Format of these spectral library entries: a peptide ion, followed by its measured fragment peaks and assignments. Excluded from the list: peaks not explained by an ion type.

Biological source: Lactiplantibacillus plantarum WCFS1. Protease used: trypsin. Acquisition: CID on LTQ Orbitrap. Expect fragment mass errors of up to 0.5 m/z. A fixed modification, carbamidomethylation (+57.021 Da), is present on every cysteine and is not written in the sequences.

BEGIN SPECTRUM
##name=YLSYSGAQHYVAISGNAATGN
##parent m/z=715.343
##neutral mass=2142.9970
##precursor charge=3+
Peak, m/z, RA, assignment
1, 1341.4, 8.1, b12 M+1
2, 1340.6, 8.4, b12
3, 1006.2, 60.7, b20 2+
4, 978.0, 80.8, b19 2+
5, 969.1, 12.8, b19-H2O 2+
6, 927.6, 100.0, b18 2+
7, 875.2, 31.2, y10
8, 809.5, 12.7, y17 2+
9, 770.8, 29.9, b14 2+
10, 727.5, 88.6, b13 2+
11, 691.2, 37.1, y8
12, 673.3, 13.4, y8-H2O
13, 670.7, 25.2, b12 2+
14, 661.9, 10.1, b12-H2O 2+
15, 635.4, 15.7, b11 2+
16, 585.7, 23.1, b10 2+
END SPECTRUM
Estimated confidence: 99%